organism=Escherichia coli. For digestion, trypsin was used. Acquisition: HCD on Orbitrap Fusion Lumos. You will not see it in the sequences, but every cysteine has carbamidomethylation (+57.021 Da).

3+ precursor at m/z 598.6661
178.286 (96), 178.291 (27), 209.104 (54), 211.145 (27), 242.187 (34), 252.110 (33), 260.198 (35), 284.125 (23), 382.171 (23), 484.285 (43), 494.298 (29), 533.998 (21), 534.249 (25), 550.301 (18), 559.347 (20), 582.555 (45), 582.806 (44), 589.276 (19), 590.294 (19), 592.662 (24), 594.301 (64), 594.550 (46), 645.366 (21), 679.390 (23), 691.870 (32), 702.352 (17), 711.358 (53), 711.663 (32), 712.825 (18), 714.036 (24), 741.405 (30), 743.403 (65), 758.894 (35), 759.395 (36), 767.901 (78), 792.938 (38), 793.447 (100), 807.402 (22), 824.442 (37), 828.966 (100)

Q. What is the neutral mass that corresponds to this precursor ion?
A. 1792.976 Da [(m/z − 1.00728) × 3].

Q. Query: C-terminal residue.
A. That is lysine (K).

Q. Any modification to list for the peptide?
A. None to report.

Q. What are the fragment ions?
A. 793.447 [y14++], 828.966 [y15++], 767.901 [b14++], 209.104 [b2], 711.358 [b13++], 824.442 [b15++], 759.395 [b14-H2O++ M+1], 758.894 [b14-H2O++], 260.198 [y2], 242.187 [y2-H2O], 494.298 [y8++], 592.662 [precursor-H2O+++], 679.390 [y12++], 807.402 [b8], 550.301 [b5], 702.352 [b13-H2O++]

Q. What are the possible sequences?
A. HADLLAADIDRETLIK
Probability correct: 0.99
Also possible: -

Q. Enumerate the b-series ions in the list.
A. b2, b5, b8, b13, b14 and b15.

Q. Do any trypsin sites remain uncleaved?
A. Count: 1. Location: after R11.

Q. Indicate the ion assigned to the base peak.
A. Ion y14++ is the peak at m/z 793.447: the last 14 residues (DLLAADIDRETLIK), charge 2+.

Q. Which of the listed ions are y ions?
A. y2, y8, y12, y14 and y15.